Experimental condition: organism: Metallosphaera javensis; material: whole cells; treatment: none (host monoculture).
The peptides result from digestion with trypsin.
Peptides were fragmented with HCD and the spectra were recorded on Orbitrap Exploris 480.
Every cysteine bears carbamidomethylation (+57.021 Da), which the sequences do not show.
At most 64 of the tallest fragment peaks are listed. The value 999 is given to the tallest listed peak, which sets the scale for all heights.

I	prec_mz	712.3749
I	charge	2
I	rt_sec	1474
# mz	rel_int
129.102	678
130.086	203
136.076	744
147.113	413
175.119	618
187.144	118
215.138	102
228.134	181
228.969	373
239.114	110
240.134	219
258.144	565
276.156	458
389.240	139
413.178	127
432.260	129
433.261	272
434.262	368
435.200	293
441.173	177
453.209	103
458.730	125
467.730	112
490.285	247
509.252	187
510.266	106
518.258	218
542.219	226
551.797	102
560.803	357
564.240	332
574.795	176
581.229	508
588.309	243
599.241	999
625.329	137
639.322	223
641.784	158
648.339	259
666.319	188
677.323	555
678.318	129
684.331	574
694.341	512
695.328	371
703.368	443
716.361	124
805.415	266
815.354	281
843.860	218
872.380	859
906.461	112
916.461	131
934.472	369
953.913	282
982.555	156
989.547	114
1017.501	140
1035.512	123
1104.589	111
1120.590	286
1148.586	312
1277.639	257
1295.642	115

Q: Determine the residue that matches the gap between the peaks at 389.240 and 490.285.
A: Subtraction gives 101.045, which matches the residue mass of threonine (T) (101.048).

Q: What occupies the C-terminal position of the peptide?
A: K, lysine.

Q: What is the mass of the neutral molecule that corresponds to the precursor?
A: By the relation M = (m/z − 1.00728) × 2, M is 1422.735 Da.

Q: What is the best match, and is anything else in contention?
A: {"RYN[+0.9840]EIKETIEK": 0.98}

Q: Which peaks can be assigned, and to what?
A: y1-H2O = 129.10, y1-NH3 = 130.09, immonium Y = 136.08, y1 = 147.11, internal TI-CO = 187.14, internal TI = 215.14, y2-H2O = 258.14, y2 = 276.16, y3 = 389.24, b3 = 435.20, b7-H2O^2 = 458.73, b7^2 = 467.73, y4 = 490.29, b8-H2O^2 = 509.25, b8^2 = 518.26, b4 = 564.24, b9^2 = 574.80, y10-H2O^2 = 625.33, b10^2 = 639.32, b5 = 677.32, precursor-H2O^2 = 703.37, b6 = 805.42, a7 = 906.46, b7-H2O = 916.46, b7 = 934.47, y8 = 989.55, b8-H2O = 1017.50, b8 = 1035.51, y9 = 1104.59, b9 = 1148.59, b10 = 1277.64

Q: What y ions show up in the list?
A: y1, y2, y3, y4, y8 and y9.

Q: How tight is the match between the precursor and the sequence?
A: theoretical_mz=712.3750; error=-0.1 ppm.

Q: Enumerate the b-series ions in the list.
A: b3, b4, b5, b6, b7, b8, b9 and b10.

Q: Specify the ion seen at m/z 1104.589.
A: m/z 1104.589 is labelled y9, which refers to the last 9 residues (NEIKETIEK), charge 1+.